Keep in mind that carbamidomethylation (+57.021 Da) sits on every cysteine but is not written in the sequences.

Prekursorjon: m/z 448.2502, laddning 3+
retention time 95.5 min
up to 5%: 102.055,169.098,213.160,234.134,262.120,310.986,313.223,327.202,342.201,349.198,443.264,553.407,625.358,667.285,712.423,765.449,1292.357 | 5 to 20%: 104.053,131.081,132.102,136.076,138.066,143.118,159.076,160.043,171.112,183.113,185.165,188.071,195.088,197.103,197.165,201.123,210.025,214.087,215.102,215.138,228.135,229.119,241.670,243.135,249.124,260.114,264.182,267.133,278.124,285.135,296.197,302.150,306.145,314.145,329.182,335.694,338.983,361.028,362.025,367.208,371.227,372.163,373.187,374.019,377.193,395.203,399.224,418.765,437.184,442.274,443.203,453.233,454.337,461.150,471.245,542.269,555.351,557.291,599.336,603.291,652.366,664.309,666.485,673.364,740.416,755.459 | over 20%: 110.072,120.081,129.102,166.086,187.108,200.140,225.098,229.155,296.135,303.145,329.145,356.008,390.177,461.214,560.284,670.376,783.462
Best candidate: AKELLDLVASHF [secure]
Mass error: -0.4 ppm
Explained intensity: 59%
Cleavages seen: 9 of 11
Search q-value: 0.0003
Source protein: FERM domain-containing protein 4A (FRMD4A, Q9P2Q2)
Observed mass: 1341.729 Da
Residues the ladder does not order: A1-K2
Peak labels:
  102.055 Imm-E
  110.072 Imm-H
  120.081 Imm-F
  131.081 internal AS-CO
  143.118 internal VA-CO
  159.076 internal AS
  166.086 y1
  171.112 internal VA
  183.113 b2-NH3
  185.165 internal LV-CO
  197.103 internal SH-CO
  200.140 b2
  201.123 internal LD-CO
  213.160 internal LV
  215.138 internal EL-CO
  225.098 internal SH
  229.119 internal LD
  243.135 internal EL
  278.124 internal ASH-H2O
  285.135 y2-H2O
  296.135 internal ASH
  303.145 y2
  329.182 b3
  335.694 b6 2+
  342.201 internal LLD
  371.227 internal KEL
  372.163 y3-H2O
  390.177 y3
  395.203 internal VASH
  399.224 internal DLVA
  443.203 y4-H2O
  461.214 y4
  471.245 internal ELLD
  542.269 y5-H2O
  555.351 b5
  560.284 y5
  652.366 b6-H2O
  670.376 b6
  673.364 y6
  765.449 b7-H2O
  783.462 b7

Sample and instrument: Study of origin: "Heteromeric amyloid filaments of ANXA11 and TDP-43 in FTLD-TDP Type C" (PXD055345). This one is from Homo sapiens. Experimental condition: material: prefrontal cortex, sarkosyl-insoluble filament extract; clinical group: FTLD-TDP type C; extract: sarkosyl-insoluble, chymotrypsin digest; fraction: 3. The digesting enzyme was chymotrypsin. Acquisition: HCD on Q Exactive Plus.